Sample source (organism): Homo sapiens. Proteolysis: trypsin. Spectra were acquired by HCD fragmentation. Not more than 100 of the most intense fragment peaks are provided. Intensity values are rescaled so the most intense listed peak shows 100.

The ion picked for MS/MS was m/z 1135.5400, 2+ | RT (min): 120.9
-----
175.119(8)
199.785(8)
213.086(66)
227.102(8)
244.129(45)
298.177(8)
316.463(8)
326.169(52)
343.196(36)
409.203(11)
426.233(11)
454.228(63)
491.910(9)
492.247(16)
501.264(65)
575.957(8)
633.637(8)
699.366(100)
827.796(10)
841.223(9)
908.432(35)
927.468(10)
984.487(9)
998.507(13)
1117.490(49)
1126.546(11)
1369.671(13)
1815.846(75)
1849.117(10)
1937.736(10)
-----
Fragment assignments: 501.264: y4, 699.366: y6, 927.468: y8, 998.507: y9, 1369.671: y12, 1815.846: y16, 908.432: y16²⁺, 213.086: b2, 326.169: b3, 454.228: b4, 298.177: a3, 426.233: a4
Best hit: PDLQPGYEGWQALDPTPQEK at M+1
Reliability: good, 90%
Calculated mass: 2268.0699 Da
Matched intensity: 65%
Protein match: Protein-glutamine gamma-glutamyltransferase 2 (TGM2, P21980)
Protein positions: 345-364
Species: Homo sapiens